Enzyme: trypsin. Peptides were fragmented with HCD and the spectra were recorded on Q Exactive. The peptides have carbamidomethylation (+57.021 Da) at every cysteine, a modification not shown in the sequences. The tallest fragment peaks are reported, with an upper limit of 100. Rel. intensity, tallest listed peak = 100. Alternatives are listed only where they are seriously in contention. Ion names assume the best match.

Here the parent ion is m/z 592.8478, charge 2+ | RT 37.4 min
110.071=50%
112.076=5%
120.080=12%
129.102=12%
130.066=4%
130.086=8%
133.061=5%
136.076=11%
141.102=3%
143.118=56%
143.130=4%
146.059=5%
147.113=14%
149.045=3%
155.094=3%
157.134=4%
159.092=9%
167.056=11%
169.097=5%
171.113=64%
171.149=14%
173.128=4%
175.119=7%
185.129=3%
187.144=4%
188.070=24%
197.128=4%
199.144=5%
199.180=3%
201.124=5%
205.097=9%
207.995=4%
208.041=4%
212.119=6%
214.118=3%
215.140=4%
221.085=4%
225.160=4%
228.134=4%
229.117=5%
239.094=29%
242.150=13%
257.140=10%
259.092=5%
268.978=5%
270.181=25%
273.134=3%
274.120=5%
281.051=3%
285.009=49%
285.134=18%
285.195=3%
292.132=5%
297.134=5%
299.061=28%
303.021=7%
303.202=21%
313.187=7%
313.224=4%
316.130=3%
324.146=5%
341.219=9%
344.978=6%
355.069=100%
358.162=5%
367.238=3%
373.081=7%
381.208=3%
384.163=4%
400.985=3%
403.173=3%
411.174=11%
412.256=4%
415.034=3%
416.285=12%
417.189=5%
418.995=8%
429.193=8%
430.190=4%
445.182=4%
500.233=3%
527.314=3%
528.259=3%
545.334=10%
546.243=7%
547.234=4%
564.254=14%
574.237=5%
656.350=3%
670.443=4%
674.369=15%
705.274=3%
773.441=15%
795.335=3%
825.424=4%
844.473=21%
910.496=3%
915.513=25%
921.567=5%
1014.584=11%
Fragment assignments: y1-H2O at 129.102, y1-NH3 at 130.086, a2 at 143.118, y1 at 147.113, b2 at 171.113, internal VAA at 242.150, b3 at 270.181, y2 at 303.202, a4 at 313.224, b4 at 341.219, internal VEE at 358.162, b5 at 412.256, y3 at 416.285, y4-H2O at 527.314, y4 at 545.334, y5 at 674.369, y6 at 773.441, y7 at 844.473, y8 at 915.513, y9 at 1014.584
Proposed peptide: AVVAAVEELK[Formyl]K
Confidence: 0.90
Modifications: formylation on K10
Elemental formula: C53H93N13O17
Monoisotopic mass: 1183.6812 Da
Bonds covered: 9 of 10
Residues the ladder does not order: A1-V2